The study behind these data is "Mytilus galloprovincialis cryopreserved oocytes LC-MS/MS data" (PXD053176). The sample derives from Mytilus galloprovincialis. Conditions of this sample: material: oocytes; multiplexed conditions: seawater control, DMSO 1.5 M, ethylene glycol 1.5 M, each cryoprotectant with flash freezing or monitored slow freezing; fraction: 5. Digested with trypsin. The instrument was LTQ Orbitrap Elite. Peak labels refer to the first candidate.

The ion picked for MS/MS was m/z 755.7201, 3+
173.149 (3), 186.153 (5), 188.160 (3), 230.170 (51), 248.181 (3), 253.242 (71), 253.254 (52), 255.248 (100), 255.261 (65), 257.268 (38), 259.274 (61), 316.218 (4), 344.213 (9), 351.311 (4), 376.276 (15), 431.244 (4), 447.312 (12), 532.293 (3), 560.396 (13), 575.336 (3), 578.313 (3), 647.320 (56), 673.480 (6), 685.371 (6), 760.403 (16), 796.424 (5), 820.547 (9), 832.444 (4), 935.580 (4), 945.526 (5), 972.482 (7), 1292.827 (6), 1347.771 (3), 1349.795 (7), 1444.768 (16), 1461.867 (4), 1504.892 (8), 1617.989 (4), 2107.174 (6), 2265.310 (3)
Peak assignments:
m/z 376.276: y1 +K(tmt)
m/z 578.313: b3 +(tmt)-FNS
m/z 230.170: intact tag
Candidate sequences:
  (tmt)-FNSISTATDYAEVC(cam)TK(tmt) (confidence 60%)
Neutral mass: 2264.138 Da
Likely interfering peptide: (tmt)-NSTDIPDK(tmt)DFILAK(tmt) [z=3] - b2 431.244, y2 447.312, b3 532.293, y3 560.396, b4 647.320, y4 673.480, b5 760.403, y5 820.547, y6 935.580, b7 972.482, y7 1292.827, b9 1444.768, y10 1617.989